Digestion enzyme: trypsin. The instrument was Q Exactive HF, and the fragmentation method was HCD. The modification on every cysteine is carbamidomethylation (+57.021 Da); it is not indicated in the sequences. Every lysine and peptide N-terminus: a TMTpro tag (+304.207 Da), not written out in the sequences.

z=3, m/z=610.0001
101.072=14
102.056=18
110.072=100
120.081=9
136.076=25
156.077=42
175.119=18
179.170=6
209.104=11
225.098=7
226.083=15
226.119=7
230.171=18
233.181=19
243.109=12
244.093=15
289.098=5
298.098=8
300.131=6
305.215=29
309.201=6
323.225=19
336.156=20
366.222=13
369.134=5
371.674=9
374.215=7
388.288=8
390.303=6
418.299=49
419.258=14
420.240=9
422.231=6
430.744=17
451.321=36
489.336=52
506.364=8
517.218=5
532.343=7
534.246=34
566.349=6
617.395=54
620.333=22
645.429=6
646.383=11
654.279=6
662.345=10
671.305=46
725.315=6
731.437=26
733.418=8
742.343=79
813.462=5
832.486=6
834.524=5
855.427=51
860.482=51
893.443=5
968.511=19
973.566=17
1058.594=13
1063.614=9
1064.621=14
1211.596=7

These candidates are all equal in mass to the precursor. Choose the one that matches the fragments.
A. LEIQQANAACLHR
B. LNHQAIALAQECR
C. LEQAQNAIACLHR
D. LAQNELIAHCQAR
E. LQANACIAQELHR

Result: D, LAQNELIAHCQAR. Matched b and y fragment ions: 2 for A, 3 for B, 2 for C, 16 for D and 5 for E.

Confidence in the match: 0.99
Ion assignments:
mz,ion
101.072,Q immonium
102.056,E immonium
110.072,H immonium
175.119,y1
209.104,internal-AH
226.083,internal-NE-H2O
243.109,internal-QN
244.093,internal-NE
289.098,internal-CQ
298.098,internal-HC
305.215,whole tag
336.156,y5²⁺
369.134,internal-AHC
371.674,y6²⁺
374.215,y3
390.303,a1
418.299,b1
489.336,b2
517.218,y4-NH3
534.246,y4
617.395,b3
654.279,y5-NH3
671.305,y5
725.315,y6-NH3
731.437,b4
742.343,y6
832.486,a5
855.427,y7
860.482,b5
968.511,y8
973.566,b6
1211.596,y10